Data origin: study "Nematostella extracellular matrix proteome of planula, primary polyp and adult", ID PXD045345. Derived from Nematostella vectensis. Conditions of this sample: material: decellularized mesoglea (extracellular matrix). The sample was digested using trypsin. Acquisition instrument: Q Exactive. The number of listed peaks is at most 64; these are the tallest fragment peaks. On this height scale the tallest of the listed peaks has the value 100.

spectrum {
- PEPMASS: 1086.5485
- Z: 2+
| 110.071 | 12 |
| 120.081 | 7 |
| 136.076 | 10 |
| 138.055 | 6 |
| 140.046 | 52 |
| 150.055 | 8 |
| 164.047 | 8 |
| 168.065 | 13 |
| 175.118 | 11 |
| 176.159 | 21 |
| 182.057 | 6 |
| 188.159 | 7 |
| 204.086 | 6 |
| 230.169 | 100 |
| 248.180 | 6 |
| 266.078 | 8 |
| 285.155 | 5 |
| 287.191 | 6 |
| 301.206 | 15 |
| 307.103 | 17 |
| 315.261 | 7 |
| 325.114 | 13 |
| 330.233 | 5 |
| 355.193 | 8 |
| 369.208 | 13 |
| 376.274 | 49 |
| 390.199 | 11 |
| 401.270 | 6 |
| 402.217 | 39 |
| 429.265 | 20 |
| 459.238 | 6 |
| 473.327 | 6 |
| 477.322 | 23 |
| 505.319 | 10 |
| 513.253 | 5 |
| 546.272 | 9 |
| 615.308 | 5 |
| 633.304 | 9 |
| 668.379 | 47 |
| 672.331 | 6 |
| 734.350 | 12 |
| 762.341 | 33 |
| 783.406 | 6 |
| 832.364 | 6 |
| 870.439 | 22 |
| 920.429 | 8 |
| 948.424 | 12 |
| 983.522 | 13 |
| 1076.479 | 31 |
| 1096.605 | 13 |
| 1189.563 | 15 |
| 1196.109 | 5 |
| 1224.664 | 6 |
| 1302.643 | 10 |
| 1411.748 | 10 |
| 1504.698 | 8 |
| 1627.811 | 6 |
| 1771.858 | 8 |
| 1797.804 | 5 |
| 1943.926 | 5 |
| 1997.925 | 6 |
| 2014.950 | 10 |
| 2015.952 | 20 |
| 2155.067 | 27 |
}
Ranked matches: {"[TMT6plex]-GDGSSEWQLLSDYEK[TMT6plex]": 0.99}
PTMs: a TMT 6/10/11-plex tag on the N-terminus and a TMT 6/10/11-plex tag on K15; Elemental formula: C90[13C]8H148N20[15N]2O33; Calculated mass: 2171.0788 Da; Backbone bonds with an ion: 14 of 14; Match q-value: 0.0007; Taxon: Nematostella vectensis; Measured neutral mass: 2171.082 Da; Peptide ends: one end was not made by the enzyme; Order taken from the database: none
Annotated peaks: 136.076 Y immonium | 230.169 whole tag | 287.191 b1 | 376.274 y1 | 402.217 b2 | 459.238 b3 | 505.319 y2 | 546.272 b4 | 633.304 b5 | 668.379 y3 | 734.350 a6 | 762.341 b6 | 783.406 y4 | 870.439 y5 | 920.429 a7 | 948.424 b7 | 983.522 y6 | 1076.479 b8 | 1096.605 y7 | 1189.563 b9 | 1224.664 y8 | 1302.643 b10 | 1504.698 b12